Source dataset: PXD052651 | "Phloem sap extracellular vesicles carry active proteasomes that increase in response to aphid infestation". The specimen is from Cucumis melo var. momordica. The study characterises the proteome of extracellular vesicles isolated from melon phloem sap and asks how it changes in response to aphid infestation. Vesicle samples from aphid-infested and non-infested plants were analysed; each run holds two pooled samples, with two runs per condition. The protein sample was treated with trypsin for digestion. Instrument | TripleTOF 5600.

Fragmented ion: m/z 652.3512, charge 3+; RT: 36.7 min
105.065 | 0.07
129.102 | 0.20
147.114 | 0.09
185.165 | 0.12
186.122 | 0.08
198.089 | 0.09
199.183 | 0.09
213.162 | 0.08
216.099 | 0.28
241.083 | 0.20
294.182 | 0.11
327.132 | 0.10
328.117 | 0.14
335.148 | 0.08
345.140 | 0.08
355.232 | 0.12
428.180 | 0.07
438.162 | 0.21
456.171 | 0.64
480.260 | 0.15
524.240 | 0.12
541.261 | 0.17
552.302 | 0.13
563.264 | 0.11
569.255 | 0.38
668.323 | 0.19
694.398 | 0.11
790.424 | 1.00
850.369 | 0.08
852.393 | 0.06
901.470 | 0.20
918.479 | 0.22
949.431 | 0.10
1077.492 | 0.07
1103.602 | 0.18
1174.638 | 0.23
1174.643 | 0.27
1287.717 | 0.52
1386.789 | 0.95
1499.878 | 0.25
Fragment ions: 129.102 (y_1-H2O) | 147.114 (y_1) | 185.165 (internal IV-CO) | 186.122 (internal GK) | 198.089 (internal SQ-H2O) | 213.162 (internal IV) | 216.099 (internal SQ) | 241.083 (b_2) | 294.182 (y_2) | 327.132 (internal ESQ-H2O) | 328.117 (b_3) | 345.140 (internal ESQ) | 428.180 (a_4) | 438.162 (b_4-H2O) | 456.171 (b_4) | 480.260 (y_3) | 541.261 (a_5) | 552.302 (y_9 2+) | 569.255 (b_5) | 668.323 (b_6) | 790.424 (y_6) | 901.470 (y_7-NH3) | 918.479 (y_7) | 1103.602 (y_9) | 1174.638 (y_10) | 1287.717 (y_11) | 1386.789 (y_12) | 1499.878 (y_13)
Matches:
#1 (-17.03)-QESQIVLAGKQPNVWFK	0.99
Mods: cyclisation to pyroglutamate on the N-terminus; Theoretical neutral mass: 1954.0312 Da; Cleavages seen: 12 of 16; Precursor neutral mass: 1954.032 Da; Order not fixed by the main ion series: Q1-E2, G9-K10, P12-V14